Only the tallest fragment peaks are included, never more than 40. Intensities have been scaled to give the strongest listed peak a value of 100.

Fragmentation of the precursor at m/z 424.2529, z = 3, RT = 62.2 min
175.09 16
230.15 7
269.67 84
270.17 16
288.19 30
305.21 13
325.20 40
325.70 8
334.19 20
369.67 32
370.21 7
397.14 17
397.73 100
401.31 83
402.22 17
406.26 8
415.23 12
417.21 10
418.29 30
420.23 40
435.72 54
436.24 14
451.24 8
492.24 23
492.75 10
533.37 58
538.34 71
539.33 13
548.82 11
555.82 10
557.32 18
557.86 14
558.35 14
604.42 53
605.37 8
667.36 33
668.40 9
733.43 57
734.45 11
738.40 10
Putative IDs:
  (tmtpro)-DLAEHLIR: 0.99
Modified residues: a TMTpro tag on the N-terminus
Chemical formula: C50[13C]7H96N14[15N]2O16
Theoretical neutral mass: 1269.7366 Da
Error: +0.2 ppm
Matched intensity: 68%
Bonds covered: 7 of 7
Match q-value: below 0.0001
Identified fragments: 175.09: y1; 288.19: y2; 401.31: y3; 538.34: y4; 269.67: y4²⁺; 667.36: y5; 334.19: y5²⁺; 738.40: y6; 369.67: y6²⁺; 420.23: b1; 533.37: b2; 604.42: b3; 733.43: b4; 435.72: b5²⁺; 492.24: b6²⁺; 548.82: b7²⁺; 417.21: y7-H2O²⁺; 402.22: y3 M+1; 539.33: y4 M+1; 605.37: b3 M+1; 668.40: y5 M+1; 734.45: b4 M+1

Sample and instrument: Organism of origin: Streptomyces formicae. Recorded for this sample: material: whole-cell biomass; medium: SFM agar; time: 5 days growth. The proteins underwent trypsin digestion. MS instrument: Orbitrap Eclipse | fragmentation: CID. MS2 resolution: low (0.5 m/z tolerance).